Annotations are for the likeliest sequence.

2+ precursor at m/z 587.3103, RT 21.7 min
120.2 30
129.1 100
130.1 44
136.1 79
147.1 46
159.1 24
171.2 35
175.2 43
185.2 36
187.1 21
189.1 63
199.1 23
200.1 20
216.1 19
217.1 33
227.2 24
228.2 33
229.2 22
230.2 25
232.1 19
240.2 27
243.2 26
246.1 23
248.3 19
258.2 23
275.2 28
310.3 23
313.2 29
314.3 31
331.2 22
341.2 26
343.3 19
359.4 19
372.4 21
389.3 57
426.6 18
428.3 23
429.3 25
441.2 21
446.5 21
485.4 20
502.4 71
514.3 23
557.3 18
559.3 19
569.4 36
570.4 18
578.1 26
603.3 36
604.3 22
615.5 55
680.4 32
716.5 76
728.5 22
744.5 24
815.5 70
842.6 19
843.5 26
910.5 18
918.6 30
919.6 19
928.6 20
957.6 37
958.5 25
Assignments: 147.1 [y1 +K]; 275.2 [y2 +Q]; 389.3 [y3 +N]; 502.4 [y4 +I]; 615.5 [y5 +I]; 728.5 [y6 +L]; 842.6 [y7 +N]; 957.6 [y8 +D]; 217.1 [b2 +SE]; 559.3 [b5 +DNL]; 129.1 [y1-H2O]; 199.1 [b2-H2O]; 428.3 [b4-H2O]; 189.1 [a2]; 958.5 [y8 isotope]
Possible peptides: {"SEDNLIINQK": "almost certain"}
PTMs: none | Calculated monoisotopic mass: 1172.6037 Da | Share of listed intensity explained: 31% | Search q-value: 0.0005 | Protein: DNA gyrase subunit B (gyrB, P57126)

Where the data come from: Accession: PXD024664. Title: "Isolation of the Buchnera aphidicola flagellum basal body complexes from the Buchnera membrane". The sample material stems from Buchnera aphidicola str. APS (Acyrthosiphon pisum). Experimental condition: strain: APS (symbiont of Acyrthosiphon pisum); material: Buchnera cells isolated from pea aphids; host: Acyrthosiphon pisum line LSR1, 4th instar. Protease used: trypsin. Data acquired on Orbitrap Fusion. Low-resolution MS/MS; allow 0.5 m/z on fragment masses.